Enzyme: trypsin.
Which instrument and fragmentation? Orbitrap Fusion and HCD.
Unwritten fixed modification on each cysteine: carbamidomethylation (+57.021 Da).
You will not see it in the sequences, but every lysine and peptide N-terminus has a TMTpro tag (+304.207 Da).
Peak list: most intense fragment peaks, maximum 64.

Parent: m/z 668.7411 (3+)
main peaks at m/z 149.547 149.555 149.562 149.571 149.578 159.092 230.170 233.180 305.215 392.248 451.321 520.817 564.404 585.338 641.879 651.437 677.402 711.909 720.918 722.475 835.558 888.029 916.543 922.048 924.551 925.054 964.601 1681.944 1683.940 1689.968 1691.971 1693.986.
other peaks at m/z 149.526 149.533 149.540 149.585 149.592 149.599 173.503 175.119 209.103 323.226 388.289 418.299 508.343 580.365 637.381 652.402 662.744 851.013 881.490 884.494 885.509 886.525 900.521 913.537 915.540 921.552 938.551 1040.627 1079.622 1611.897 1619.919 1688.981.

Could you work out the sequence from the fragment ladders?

Precursor m/z 668.7411, charge 3+, neutral mass 2003.201 Da.

With water plus a proton (19.018) as the starting point, the y ladder from the C-terminus reads:
y1 451.321: +432.303 = K(+304.21)
y2 564.404: +113.083 = L/I
y3 651.437: +87.033 = S
y4 722.475: +71.038 = A
y5 835.558: +113.083 = L/I
y6 964.601: +129.043 = E
y7 1079.622: +115.021 = D
Delta mass, final y ion to intact peptide (MH+): 924.59 = unidentified residues

The b ions, taken from the N-terminus, build up from a proton (1.007):
b1 392.248: +391.241 = S with the terminal +304.21
b? 1040.627: +648.379 = unidentified residues

From b 392.248, y 1079.622 and the neutral mass: 533.35 = a gap (could be K(+304.21) + T, in either order)

From these steps alone: S<533.35>DELASLK. Mass does not tell L from I, so L stands for either.

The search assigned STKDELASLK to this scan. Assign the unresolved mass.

- TK[TMTpro]: calculated 533.350, observed 533.35
Whole peptide: calculated 2003.208 Da, measured 2003.201.

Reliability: firm
Annotation: y1+ 451.321; y2+ 564.404; y3+ 651.437; y4+ 722.475; y5+ 835.558; y6+ 964.601; y7+ 1079.622; b1+ 392.248; b4+ 1040.627; b4++ 520.817; b5++ 585.338; b6++ 641.879; b7++ 677.402; b8++ 720.918; b8-H2O++ 711.909; p-H2O+++ 662.744; tag ion 305.215